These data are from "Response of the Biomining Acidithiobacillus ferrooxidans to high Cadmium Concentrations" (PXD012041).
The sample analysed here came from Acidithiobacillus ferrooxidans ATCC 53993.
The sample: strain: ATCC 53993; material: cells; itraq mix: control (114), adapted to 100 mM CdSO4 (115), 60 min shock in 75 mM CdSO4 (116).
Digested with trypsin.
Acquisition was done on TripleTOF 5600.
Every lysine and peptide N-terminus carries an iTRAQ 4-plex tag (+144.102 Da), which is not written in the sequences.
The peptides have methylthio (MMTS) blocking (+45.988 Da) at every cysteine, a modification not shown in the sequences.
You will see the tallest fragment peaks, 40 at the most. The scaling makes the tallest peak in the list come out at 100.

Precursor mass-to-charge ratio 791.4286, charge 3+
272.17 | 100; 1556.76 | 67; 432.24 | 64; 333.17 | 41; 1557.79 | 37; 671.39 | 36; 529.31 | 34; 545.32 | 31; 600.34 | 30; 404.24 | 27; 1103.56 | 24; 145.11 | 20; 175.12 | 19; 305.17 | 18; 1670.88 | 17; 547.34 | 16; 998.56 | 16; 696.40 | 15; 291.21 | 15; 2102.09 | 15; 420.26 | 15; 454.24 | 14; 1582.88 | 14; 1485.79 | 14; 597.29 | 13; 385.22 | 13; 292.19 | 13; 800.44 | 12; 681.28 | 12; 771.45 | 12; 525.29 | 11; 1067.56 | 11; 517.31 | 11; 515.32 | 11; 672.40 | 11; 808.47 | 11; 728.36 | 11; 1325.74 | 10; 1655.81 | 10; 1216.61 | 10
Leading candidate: GMVLPENLPVFYPDLRDPR, probability 90%
PTMs: only the fixed ones | Molecular formula: C106[13C]3H170N27[15N]O29S | Calculated mass: 2371.2480 Da | Intensity explained: 42% | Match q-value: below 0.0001 | Source protein: Glutamate synthase large subunit (DN052_03995, A0A2W1KSB4) | Position in protein: 191-209 | Organism: Acidithiobacillus ferrooxidans | Observed mass: 2371.264 Da | Order taken from the database: G1-M2, P5-L8, P9-D17
Assignments: tag ion = 145.11, y1+ = 175.12, y2+ = 272.17, a2+ = 305.17, b2+ = 333.17, internal DLR = 385.22, a3+ = 404.24, b3+ = 432.24, y4-H2O+ = 525.29, b4+ = 545.32, internal PDLRD = 597.29, b8+ = 998.56